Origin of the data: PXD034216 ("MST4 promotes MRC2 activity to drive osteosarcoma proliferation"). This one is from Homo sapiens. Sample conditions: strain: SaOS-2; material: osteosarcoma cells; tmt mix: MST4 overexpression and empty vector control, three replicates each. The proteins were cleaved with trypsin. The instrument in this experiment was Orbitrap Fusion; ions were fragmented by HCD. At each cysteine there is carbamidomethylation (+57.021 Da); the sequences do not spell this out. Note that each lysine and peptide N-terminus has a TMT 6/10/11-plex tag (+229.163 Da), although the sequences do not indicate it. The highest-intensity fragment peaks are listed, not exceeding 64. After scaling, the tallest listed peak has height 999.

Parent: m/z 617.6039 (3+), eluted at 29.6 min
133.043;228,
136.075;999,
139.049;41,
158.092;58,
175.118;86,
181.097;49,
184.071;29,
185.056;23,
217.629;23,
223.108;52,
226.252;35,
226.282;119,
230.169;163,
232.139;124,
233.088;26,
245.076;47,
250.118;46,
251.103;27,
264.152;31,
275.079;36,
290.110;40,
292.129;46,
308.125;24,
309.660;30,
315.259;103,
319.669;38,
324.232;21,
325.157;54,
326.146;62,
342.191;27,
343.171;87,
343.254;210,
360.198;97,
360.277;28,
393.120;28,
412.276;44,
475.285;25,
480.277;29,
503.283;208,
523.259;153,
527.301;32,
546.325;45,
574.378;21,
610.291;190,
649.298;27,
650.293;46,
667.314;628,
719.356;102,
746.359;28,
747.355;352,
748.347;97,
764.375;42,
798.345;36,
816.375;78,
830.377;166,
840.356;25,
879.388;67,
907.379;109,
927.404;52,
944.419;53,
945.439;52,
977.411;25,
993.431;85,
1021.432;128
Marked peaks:
m/z 175.118: y1
m/z 232.139: y2
m/z 360.198: y3
m/z 523.259: y4
m/z 610.291: y5
m/z 667.314: y6
m/z 830.377: y7
m/z 944.419: y8
m/z 343.254: b1
m/z 503.283: b2
m/z 747.355: b4
m/z 907.379: b5
m/z 1021.432: b6
m/z 158.092: y1-NH3
m/z 343.171: y3-NH3
m/z 649.298: y6-H2O
m/z 650.293: y6-NH3
m/z 325.157: y6-H2O²⁺
m/z 315.259: a1
m/z 475.285: a2
m/z 719.356: a4
m/z 879.388: a5
m/z 993.431: a6
m/z 223.108: internal-SY-CO
m/z 245.076: internal-DE
m/z 251.103: internal-SY
m/z 275.079: internal-CN
m/z 290.110: internal-YGS-H2O
m/z 292.129: internal-YQ
m/z 308.125: internal-YGS
m/z 133.043: C(cam) immonium
m/z 136.075: Y immonium
m/z 230.169: cleaved tag
Candidate peptides:
1. ICDECNYGSYQGR (99%)
Mods: only the fixed ones; Formula: C73[13C]4H116N21[15N]O27S2; Calculated monoisotopic mass: 1849.7926 Da; Precursor error: -1.5 ppm; Matched intensity: 79%; From protein: PHD finger-like domain-containing protein 5A (PHF5A, Q7RTV0); Organism: Homo sapiens; Order not shown by the fragments: D3-E4